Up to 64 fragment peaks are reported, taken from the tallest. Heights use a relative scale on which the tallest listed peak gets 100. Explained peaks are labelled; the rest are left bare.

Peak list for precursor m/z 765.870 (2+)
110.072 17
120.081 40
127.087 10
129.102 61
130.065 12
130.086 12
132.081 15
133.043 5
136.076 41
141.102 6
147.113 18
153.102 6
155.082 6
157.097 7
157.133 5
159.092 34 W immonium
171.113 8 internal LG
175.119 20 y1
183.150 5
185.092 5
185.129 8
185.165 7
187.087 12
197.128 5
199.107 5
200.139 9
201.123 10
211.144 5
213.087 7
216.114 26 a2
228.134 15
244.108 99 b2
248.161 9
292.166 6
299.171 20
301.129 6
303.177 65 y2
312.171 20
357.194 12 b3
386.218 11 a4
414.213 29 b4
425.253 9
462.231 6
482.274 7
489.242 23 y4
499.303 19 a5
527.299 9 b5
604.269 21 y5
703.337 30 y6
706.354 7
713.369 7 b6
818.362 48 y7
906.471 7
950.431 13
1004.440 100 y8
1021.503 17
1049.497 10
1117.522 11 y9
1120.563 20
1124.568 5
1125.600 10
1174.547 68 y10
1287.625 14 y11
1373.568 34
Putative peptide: GWLGLWDVDADQR - very high
Taxon: Nematostella vectensis; Order taken from the database: G1-W2, A10-D11

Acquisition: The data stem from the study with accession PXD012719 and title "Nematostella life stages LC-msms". Taxonomy: Nematostella vectensis. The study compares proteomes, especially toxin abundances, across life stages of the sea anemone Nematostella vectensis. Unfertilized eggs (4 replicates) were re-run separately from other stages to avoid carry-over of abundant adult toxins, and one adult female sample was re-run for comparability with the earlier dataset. The protein sample was treated with trypsin for digestion. Acquisition was done on Q Exactive. Note that fragments of known charge are reported as if singly charged.